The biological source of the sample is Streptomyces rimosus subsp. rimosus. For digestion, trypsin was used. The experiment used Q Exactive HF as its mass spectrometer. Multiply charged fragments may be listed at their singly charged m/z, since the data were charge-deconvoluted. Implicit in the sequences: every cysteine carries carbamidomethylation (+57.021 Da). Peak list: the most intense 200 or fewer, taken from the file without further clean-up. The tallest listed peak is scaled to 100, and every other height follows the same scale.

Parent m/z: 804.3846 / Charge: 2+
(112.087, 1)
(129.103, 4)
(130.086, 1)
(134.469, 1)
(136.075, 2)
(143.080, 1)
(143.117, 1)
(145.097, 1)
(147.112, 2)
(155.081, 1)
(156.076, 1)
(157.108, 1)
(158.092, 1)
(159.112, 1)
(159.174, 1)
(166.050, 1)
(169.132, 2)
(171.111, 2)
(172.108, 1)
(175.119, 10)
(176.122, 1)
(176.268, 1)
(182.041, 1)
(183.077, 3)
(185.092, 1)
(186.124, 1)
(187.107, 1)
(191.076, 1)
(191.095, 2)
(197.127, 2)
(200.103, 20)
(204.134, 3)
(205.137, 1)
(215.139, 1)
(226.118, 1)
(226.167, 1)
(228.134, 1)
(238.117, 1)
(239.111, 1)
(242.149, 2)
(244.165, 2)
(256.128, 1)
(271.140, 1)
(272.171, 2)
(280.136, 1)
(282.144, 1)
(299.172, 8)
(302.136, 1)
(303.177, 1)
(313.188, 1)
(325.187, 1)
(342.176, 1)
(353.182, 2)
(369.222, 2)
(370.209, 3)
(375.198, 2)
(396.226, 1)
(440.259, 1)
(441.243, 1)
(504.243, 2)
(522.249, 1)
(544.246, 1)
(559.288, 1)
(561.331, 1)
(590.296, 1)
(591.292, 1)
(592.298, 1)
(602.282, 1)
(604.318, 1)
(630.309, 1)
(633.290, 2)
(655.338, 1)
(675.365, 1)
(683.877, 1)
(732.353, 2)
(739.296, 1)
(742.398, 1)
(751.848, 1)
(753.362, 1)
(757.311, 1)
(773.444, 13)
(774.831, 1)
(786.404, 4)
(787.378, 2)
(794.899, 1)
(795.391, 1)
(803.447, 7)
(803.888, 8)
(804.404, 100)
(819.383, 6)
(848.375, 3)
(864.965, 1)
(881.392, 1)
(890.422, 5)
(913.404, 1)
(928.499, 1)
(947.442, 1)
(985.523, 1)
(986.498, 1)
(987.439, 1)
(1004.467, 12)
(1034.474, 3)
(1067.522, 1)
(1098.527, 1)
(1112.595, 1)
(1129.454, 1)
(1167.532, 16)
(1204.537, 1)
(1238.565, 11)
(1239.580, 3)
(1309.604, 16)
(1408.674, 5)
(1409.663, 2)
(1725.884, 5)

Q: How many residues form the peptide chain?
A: 15 residues in total.

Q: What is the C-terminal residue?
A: Residue: arginine (R).

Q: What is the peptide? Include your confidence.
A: AQVAAYNASVEEAER
ID confidence: confident

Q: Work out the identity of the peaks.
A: 175.119: y1, 375.198: y3, 504.243: y4, 633.290: y5, 732.353: y6, 819.383: y7, 890.422: y8, 1004.467: y9, 1167.532: y10, 1238.565: y11, 1309.604: y12, 1408.674: y13, 200.103: b2, 299.172: b3, 370.209: b4, 441.243: b5, 157.108: y1-H2O, 158.092: y1-NH3, 987.439: y9-NH3, 183.077: b2-NH3, 282.144: b3-NH3, 353.182: b4-NH3, 172.108: a2, 795.391: p-H2O^2+, 143.080: int(AA), 143.117: int(VA-CO), 159.112: int(SV-CO), 171.111: int(VA), 187.107: int(SV), 228.134: int(QV), 242.149: int(VAA), 112.087: immonium R-NH3, 136.075: immonium Y, 176.122: y1 13C